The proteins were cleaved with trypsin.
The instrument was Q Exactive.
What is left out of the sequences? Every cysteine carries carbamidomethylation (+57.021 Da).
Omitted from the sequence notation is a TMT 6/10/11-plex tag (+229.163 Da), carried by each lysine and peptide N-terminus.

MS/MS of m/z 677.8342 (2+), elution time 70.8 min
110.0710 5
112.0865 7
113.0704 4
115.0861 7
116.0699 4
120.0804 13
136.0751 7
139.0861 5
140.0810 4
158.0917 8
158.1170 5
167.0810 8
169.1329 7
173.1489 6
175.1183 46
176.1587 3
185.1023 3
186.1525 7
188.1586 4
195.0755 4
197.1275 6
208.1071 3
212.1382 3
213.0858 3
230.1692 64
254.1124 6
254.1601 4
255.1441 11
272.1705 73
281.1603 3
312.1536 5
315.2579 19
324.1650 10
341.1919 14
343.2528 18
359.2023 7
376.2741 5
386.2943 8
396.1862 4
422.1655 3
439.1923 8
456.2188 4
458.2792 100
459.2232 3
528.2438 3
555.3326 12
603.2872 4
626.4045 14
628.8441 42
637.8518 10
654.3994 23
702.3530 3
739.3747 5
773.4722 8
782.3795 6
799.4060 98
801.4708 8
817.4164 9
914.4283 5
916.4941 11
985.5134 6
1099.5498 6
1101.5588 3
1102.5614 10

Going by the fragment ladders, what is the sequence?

The precursor ion at m/z 677.8342 carries charge 2+, so its neutral mass is 1353.654 Da.

b ions: N-terminus first, starting mass one proton (1.007):
b1 343.2528: +342.2455 = L/I with the terminal +229.16
b2 458.2792: +115.0264 = D
b3 555.3326: +97.0534 = P
b4 654.3994: +99.0668 = V
b5 801.4708: +147.0714 = F
b6 916.4941: +115.0233 = D
Step from the final b ion to the whole peptide (MH+ - H2O): 420.16 = a gap of unknown composition

Sequence with mass gaps: LDPVFD(420.16 Da). L = Leu or Ile.

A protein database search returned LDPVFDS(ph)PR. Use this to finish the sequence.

420.16: S(ph)PR, 420.152 by calculation
Its calculated mass is 1353.653 Da, and the precursor gives 1353.654.

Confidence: secure, 99%
Ion assignments: y1 175.1183, y2 272.1705, b1 343.2528, b2 458.2792, b3 555.3326, b4 654.3994, b5 801.4708, b6 916.4941, y1-NH3 158.0917, y2-H2O 254.1601, y2-NH3 255.1441, y3-H3PO4 341.1919, y4-H3PO4 456.2188, y5-H3PO4 603.2872, y6-H3PO4 702.3530, y7-H3PO4 799.4060, y8-H3PO4 914.4283, b7-H3PO4 985.5134, a1 315.2579, a4 626.4045, a5 773.4722, precursor-H3PO4++ 628.8441, internal-PV-CO 169.1329, internal-PV 197.1275, internal-DP 213.0858, internal-DPV 312.1536, internal-DPVF 459.2232, immonium R-NH3 112.0865, immonium F 120.0804, cleaved tag 230.1692